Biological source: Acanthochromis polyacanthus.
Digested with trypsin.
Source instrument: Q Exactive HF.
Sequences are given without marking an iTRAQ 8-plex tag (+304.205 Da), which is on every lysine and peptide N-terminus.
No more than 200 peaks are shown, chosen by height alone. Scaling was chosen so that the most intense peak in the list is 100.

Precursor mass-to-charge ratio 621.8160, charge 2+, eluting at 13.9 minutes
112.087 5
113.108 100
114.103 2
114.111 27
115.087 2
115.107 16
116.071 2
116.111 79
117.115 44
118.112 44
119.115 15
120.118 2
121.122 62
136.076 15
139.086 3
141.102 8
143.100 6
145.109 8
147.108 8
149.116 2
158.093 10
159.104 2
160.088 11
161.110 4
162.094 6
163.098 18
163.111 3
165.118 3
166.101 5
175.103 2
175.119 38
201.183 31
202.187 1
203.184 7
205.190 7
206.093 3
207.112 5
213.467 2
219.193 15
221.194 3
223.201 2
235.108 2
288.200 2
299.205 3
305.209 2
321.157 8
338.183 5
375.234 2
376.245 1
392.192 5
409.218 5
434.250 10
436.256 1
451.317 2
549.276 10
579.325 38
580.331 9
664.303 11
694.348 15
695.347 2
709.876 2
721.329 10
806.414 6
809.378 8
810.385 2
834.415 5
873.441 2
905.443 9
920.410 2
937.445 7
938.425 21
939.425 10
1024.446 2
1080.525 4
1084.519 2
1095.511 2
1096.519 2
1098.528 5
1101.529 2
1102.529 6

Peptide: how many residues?
The peptide has 8 residues.

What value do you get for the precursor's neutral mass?
Neutral mass = 2 × (m/z − 1.00728) = 1241.617 Da.

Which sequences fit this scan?
EDDGIAYR (firm, 99%)

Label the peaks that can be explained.
R-NH3 immonium = 112.09 | reporter = 113.11 | reporter = 114.10 | reporter = 114.11 | reporter = 115.11 | reporter = 116.11 | reporter = 117.12 | reporter = 118.11 | reporter = 119.12 | reporter = 120.12 | reporter = 121.12 | Y immonium = 136.08 | y1-NH3 = 158.09 | y1 = 175.12 | internal AY-CO = 207.11 | internal AY = 235.11 | y2-NH3 = 321.16 | y2 = 338.18 | y3-NH3 = 392.19 | y3 = 409.22 | b1 = 434.25 | b2 = 549.28 | y5 = 579.33 | y5 M+1 = 580.33 | b3 = 664.30 | y6 = 694.35 | y6 M+1 = 695.35 | b4 = 721.33 | a5 = 806.41 | y7 = 809.38 | y7 M+1 = 810.39 | b5 = 834.42 | b6 = 905.44

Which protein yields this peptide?
Peroxiredoxin-1 (A0A3Q1GHX9), residues 120 to 127.